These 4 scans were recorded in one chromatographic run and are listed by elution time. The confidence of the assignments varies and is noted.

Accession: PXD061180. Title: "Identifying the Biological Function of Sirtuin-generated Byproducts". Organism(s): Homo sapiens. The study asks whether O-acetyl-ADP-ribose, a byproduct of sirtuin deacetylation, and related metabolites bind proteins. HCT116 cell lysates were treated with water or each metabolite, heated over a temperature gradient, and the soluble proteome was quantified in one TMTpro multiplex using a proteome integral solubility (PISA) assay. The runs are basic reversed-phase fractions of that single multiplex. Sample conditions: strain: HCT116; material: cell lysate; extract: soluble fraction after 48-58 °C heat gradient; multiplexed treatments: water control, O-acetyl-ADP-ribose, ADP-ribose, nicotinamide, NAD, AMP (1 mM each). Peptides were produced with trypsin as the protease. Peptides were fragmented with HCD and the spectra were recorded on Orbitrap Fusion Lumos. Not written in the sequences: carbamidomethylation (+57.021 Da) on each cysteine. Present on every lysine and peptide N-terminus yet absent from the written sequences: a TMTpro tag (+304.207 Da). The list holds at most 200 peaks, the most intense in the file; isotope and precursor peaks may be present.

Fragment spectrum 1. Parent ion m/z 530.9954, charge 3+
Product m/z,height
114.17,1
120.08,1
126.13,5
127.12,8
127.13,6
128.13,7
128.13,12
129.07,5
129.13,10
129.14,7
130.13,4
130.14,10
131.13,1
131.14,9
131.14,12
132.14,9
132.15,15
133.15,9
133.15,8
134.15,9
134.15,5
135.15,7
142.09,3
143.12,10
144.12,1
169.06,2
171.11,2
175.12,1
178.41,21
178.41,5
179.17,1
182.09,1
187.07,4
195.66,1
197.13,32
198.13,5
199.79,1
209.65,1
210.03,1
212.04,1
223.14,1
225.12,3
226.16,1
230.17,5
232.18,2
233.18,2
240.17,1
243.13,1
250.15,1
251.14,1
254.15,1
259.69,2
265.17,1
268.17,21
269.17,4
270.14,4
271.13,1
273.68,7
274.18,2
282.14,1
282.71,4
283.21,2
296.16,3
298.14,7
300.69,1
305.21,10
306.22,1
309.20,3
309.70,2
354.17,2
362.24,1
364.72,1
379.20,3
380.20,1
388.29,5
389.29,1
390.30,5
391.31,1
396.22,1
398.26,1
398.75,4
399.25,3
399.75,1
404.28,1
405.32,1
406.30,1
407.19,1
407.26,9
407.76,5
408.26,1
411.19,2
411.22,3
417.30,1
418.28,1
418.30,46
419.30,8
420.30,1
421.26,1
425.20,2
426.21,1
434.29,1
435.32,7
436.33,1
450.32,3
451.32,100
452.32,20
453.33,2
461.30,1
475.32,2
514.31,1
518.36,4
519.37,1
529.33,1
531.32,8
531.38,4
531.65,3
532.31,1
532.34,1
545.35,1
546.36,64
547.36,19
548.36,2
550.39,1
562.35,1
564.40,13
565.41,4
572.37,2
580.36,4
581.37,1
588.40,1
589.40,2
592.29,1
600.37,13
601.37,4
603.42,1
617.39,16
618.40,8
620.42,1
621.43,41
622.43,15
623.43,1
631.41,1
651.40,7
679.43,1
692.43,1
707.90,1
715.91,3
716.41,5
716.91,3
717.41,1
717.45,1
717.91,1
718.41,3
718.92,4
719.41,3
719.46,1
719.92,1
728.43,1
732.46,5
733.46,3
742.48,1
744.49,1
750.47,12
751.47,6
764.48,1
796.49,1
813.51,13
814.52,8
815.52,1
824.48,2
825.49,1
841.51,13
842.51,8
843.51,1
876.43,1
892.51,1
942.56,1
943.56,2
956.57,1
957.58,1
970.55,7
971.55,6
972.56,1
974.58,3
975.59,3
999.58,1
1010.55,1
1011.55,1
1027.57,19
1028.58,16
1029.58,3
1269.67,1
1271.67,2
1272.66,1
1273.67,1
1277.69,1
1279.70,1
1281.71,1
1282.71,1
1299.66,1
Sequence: LQAE(-18.01)IEGLK - 90%
Molecular formula: C60[13C]14H125N13[15N]4O20
Explained intensity: 75%
Bonds covered: 8 of 8
Protein match: Keratin, type II cytoskeletal 8 (KRT8, P05787)
Fragment annotation:
ion	m/z
reporter	126.13
reporter	127.12
reporter	127.13
reporter	128.13
reporter	128.13
reporter	129.13
reporter	129.14
reporter	130.13
reporter	130.14
reporter	131.13
reporter	131.14
reporter	131.14
reporter	132.14
reporter	132.15
reporter	133.15
reporter	133.15
reporter	134.15
reporter	134.15
reporter	135.15
internal-GL-CO	143.12
internal-GL-CO isotope	144.12
internal-EG-H2O	169.06
internal-GL	171.11
internal-EG	187.07
internal-E(-18.01)I-CO	197.13
internal-E(-18.01)I-CO isotope	198.13
internal-E(-18.01)I	225.12
y1 2+	226.16
internal-IE	243.13
y2 2+	282.71
y2 2+ isotope	283.21
internal-AE(-18.01)I	296.16
tag ion	305.21
tag ion isotope	306.22
internal-E(-18.01)IE	354.17
a1	390.30
a1 isotope	391.31
internal-E(-18.01)IEG	411.19
b1	418.30
b1 isotope	419.30
b1 2nd isotope	420.30
internal-AE(-18.01)IE	425.20
internal-AE(-18.01)IE isotope	426.21
y1-NH3	434.29
y1	451.32
y1 isotope	452.32
y1 2nd isotope	453.33
y7-H2O 2+	514.31
a2	518.36
a2 isotope	519.37
b2-NH3	529.33
b2	546.36
b2 isotope	547.36
b2 2nd isotope	548.36
y2	564.40
y2 isotope	565.41
a3	589.40
b3-NH3	600.37
b3-NH3 isotope	601.37
y3-H2O	603.42
b3	617.39
b3 isotope	618.40
y3	621.43
y3 isotope	622.43
y3 2nd isotope	623.43
b4	728.43
y4-H2O	732.46
y4-H2O isotope	733.46
y4	750.47
y4 isotope	751.47
a5	813.51
a5 isotope	814.52
a5 2nd isotope	815.52
b5-NH3	824.48
b5-NH3 isotope	825.49
b5	841.51
b5 isotope	842.51
b5 2nd isotope	843.51
a6	942.56
y6-H2O	956.57
y6-H2O isotope	957.58
b6	970.55
b6 isotope	971.55
b6 2nd isotope	972.56
y6	974.58
y6 isotope	975.59
a7	999.58
b7-NH3	1010.55
b7-NH3 isotope	1011.55
b7	1027.57
b7 isotope	1028.58
b7 2nd isotope	1029.58

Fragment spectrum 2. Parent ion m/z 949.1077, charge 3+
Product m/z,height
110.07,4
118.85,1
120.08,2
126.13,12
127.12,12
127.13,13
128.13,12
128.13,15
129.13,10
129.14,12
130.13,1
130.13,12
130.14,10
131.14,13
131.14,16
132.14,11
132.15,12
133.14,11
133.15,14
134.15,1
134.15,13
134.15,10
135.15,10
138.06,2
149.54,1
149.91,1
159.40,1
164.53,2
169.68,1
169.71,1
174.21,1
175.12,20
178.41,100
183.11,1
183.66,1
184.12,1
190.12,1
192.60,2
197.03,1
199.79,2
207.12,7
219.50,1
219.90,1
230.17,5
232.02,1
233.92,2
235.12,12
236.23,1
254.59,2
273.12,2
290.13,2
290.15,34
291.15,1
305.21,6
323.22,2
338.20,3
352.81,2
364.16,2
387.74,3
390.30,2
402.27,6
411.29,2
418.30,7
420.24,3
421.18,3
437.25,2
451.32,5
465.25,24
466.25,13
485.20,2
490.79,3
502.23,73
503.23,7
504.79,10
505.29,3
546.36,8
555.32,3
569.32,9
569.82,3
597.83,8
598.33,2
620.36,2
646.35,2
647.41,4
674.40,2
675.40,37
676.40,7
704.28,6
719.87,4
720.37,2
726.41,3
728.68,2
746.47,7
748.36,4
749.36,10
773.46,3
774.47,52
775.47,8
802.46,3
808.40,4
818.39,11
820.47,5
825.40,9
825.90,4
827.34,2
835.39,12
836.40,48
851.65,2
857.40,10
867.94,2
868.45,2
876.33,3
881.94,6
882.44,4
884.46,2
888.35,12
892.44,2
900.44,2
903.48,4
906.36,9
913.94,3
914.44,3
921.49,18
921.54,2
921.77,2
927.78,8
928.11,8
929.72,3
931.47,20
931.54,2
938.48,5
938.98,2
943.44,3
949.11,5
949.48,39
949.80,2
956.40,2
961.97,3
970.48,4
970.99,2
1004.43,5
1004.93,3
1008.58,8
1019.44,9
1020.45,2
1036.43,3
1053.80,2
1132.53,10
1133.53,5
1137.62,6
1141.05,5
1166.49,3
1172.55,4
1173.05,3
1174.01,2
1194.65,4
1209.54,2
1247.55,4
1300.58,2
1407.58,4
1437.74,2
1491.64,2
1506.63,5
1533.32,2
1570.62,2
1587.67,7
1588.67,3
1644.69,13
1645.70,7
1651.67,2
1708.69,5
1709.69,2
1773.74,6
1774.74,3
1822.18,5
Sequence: LQEVPHEGPM(+15.99)CDLLW(+15.99)SDPDDR - 75%
Fragment annotation:
ion	m/z
immonium H	110.07
reporter	126.13
reporter	127.12
reporter	127.13
reporter	128.13
reporter	128.13
reporter	129.13
reporter	129.14
reporter	130.13
reporter	130.13
reporter	130.14
reporter	131.14
reporter	131.14
reporter	132.14
reporter	132.15
reporter	133.14
reporter	133.15
reporter	134.15
reporter	134.15
reporter	134.15
reporter	135.15
y1	175.12
internal-PH-CO	207.12
internal-PH	235.12
y2-NH3	273.12
y2	290.15
y2 isotope	291.15
tag ion	305.21
internal-PHE	364.16
a1	390.30
b1	418.30
internal-PHEG	421.18
y4-NH3	485.20
y4	502.23
y4 isotope	503.23
b6 2+	504.79
b6 2+ isotope	505.29
b2	546.36
b7 2+	569.32
b7 2+ isotope	569.82
b8 2+	597.83
b8 2+ isotope	598.33
b9 2+	646.35
a3	647.41
b3	675.40
b3 isotope	676.40
y6	704.28
b10 2+	719.87
b10 2+ isotope	720.37
a4	746.47
b4	774.47
b4 isotope	775.47
b12 2+	857.40
y7-H2O	888.35
y7	906.36
b13 2+	913.94
b13 2+ isotope	914.44
parent-CH4SO 3+	927.78
parent-CH4SO 3+ isotope	928.11
parent-NH3 3+	943.44
parent 3+	949.11
b14-NH3 2+	961.97
b14 2+	970.48
b14 2+ isotope	970.99
y17-CH4SO 2+	1004.43
y17-CH4SO 2+ isotope	1004.93
b6	1008.58
y8	1019.44
y8 isotope	1020.45
y17 2+	1036.43
y9	1132.53
y9 isotope	1133.53
b7	1137.62
b17 2+	1172.55
b17 2+ isotope	1173.05
b8	1194.65
y10	1247.55
y11	1407.58
y13-CH4SO	1587.67
y13-CH4SO isotope	1588.67
y14-CH4SO	1644.69
y14-CH4SO isotope	1645.70
y13	1651.67
y14	1708.69
y14 isotope	1709.69
y15-CH4SO	1773.74
y15-CH4SO isotope	1774.74

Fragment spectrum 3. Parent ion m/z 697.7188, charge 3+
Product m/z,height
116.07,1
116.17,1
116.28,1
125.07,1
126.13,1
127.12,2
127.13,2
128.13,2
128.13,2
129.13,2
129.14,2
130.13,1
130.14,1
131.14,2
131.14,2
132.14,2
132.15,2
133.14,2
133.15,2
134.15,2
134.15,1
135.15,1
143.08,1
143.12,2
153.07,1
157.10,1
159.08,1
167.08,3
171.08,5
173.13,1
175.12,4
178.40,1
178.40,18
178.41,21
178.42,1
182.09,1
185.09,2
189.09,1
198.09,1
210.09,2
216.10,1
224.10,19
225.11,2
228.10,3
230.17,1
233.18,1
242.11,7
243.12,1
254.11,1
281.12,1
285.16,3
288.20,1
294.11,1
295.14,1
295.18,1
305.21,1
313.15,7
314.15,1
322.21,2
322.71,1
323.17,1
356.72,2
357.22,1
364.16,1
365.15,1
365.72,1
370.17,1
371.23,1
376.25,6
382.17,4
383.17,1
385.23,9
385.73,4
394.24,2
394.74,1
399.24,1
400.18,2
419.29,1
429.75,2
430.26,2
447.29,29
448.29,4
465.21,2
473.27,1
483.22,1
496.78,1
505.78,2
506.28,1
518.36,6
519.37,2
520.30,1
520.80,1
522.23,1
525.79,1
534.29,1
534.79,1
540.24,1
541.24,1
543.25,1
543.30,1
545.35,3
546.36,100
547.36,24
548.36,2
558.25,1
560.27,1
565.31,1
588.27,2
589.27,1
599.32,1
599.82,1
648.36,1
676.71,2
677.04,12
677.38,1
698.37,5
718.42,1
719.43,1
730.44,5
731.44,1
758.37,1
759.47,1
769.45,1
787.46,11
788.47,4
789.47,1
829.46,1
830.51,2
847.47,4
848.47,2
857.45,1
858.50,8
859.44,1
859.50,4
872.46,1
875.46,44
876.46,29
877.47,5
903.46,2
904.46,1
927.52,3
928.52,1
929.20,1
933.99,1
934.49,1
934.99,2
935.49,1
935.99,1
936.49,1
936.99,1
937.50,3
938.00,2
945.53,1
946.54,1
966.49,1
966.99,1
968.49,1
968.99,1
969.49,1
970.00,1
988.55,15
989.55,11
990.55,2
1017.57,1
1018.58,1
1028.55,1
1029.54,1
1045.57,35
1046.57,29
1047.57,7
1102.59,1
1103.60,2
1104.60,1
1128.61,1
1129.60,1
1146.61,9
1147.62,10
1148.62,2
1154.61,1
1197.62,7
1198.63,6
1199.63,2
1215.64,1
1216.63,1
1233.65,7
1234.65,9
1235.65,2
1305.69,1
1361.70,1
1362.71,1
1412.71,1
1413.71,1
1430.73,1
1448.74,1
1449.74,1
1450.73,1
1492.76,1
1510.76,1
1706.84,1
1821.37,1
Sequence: AAVPSGASTGIYE(-18.01)ALELR - 45%; else AAVPSGASTGIYEALE(-18.01)LR - 45%
Too few site-determining ions to place the modification firmly.
Fragment annotation for the leading candidate:
ion	m/z
reporter	126.13
reporter	127.12
reporter	127.13
reporter	128.13
reporter	128.13
reporter	129.13
reporter	129.14
reporter	130.13
reporter	130.14
reporter	131.14
reporter	131.14
reporter	132.14
reporter	132.15
reporter	133.14
reporter	133.15
reporter	134.15
reporter	134.15
reporter	135.15
internal-PS-CO	157.10
internal-AS	159.08
internal-PS-H2O	167.08
internal-ST-H2O	171.08
y1	175.12
internal-PS	185.09
internal-ST	189.09
internal-SGA-H2O	198.09
internal-SGA	216.10
internal-PSG-H2O	224.10
internal-PSG-H2O isotope	225.11
internal-PSG	242.11
internal-PSG isotope	243.12
y2	288.20
tag ion	305.21
internal-PSGA	313.15
internal-PSGA isotope	314.15
b1	376.25
y3-H2O	399.24
internal-PSGAS	400.18
a2	419.29
b2	447.29
b2 isotope	448.29
a3	518.36
a3 isotope	519.37
b3	546.36
b3 isotope	547.36
b3 2nd isotope	548.36
b5	730.44
b5 isotope	731.44
a6	759.47
b6-H2O	769.45
b6	787.46
b6 isotope	788.47
b6 2nd isotope	789.47
a7	830.51
y7-H2O	857.45
b7	858.50
b7 isotope	859.50
y7	875.46
y7 isotope	876.46
y7 2nd isotope	877.47
b8-H2O	927.52
b8-H2O isotope	928.52
b8	945.53
b8 isotope	946.54
y8	988.55
y8 isotope	989.55
y8 2nd isotope	990.55
y9-NH3	1028.55
y9-NH3 isotope	1029.54
y9	1045.57
y9 isotope	1046.57
y9 2nd isotope	1047.57
b10	1103.60
b10 isotope	1104.60
y10-H2O	1128.61
y10	1146.61
y10 isotope	1147.62
y10 2nd isotope	1148.62
y11-H2O	1215.64
y11	1233.65
y11 isotope	1234.65
y11 2nd isotope	1235.65
y13	1361.70
y13 isotope	1362.71
y14-H2O	1430.73
y14	1448.74
y14 isotope	1449.74
y14 2nd isotope	1450.73

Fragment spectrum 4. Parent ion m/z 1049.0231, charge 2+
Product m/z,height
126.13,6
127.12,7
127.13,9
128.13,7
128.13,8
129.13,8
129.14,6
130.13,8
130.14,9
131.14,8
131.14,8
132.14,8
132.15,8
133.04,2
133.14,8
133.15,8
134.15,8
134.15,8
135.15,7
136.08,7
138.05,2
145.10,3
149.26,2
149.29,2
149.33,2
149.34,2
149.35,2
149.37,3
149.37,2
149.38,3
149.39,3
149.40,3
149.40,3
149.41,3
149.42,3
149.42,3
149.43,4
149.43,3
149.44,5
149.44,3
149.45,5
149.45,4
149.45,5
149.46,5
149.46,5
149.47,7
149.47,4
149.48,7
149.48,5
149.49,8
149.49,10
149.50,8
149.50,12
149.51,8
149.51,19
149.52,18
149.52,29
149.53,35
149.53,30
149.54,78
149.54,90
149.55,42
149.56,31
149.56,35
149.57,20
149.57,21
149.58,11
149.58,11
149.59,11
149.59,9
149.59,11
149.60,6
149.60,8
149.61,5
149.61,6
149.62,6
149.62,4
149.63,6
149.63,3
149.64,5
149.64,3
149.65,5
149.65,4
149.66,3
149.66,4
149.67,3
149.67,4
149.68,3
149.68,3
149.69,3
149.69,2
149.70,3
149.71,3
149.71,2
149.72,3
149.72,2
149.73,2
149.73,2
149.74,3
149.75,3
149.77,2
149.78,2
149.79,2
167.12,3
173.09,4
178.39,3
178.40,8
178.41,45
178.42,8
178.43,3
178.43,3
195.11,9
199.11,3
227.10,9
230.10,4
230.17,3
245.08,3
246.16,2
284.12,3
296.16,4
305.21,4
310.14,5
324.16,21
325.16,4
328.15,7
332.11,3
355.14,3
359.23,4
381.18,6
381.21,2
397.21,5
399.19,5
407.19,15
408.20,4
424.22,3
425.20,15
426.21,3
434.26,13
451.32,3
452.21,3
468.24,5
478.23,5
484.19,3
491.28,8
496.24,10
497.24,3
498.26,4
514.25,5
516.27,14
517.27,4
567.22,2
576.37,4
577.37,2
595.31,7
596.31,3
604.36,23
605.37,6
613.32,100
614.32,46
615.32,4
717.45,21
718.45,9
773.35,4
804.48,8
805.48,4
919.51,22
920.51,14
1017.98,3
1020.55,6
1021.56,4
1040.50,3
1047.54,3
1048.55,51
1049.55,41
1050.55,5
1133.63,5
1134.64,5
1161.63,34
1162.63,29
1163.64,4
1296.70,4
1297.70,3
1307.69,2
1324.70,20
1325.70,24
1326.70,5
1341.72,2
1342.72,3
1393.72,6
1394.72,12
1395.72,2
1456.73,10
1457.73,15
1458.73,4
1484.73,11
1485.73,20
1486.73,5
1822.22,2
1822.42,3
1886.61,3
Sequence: EGILSDEIYCPPETAV - 99%
Molecular formula: C86[13C]7H146N18[15N]2O32S
Explained intensity: 39%
Bonds covered: 10 of 15
Protein match: Ezrin (EZR, P15311)
Fragment annotation:
ion	m/z
reporter	126.13
reporter	127.12
reporter	127.13
reporter	128.13
reporter	128.13
reporter	129.13
reporter	129.14
reporter	130.13
reporter	130.14
reporter	131.14
reporter	131.14
reporter	132.14
reporter	132.15
immonium C(cam)	133.04
reporter	133.14
reporter	133.15
reporter	134.15
reporter	134.15
reporter	135.15
immonium Y	136.08
tag ion	305.21
internal-PET-H2O	310.14
internal-PPE	324.16
internal-PPE isotope	325.16
internal-PET	328.15
internal-SDE	332.11
internal-CPP	355.14
internal-PETA	399.19
internal-PPET	425.20
internal-PPET isotope	426.21
b1	434.26
internal-CPPE	484.19
b2	491.28
internal-PPETA	496.24
internal-PPETA isotope	497.24
y5-H2O	498.26
y5	516.27
y5 isotope	517.27
a3	576.37
a3 isotope	577.37
y6-H2O	595.31
y6-H2O isotope	596.31
b3	604.36
b3 isotope	605.37
y6	613.32
y6 isotope	614.32
y6 2nd isotope	615.32
b4	717.45
b4 isotope	718.45
y7	773.35
b5	804.48
b5 isotope	805.48
b6	919.51
b6 isotope	920.51
parent-NH3 2+	1040.50
a8	1133.63
a8 isotope	1134.64
b8	1161.63
b8 isotope	1162.63
b8 2nd isotope	1163.64
a9	1296.70
a9 isotope	1297.70
b9	1324.70
b9 isotope	1325.70
b9 2nd isotope	1326.70
a10	1456.73
a10 isotope	1457.73
a10 2nd isotope	1458.73
b10	1484.73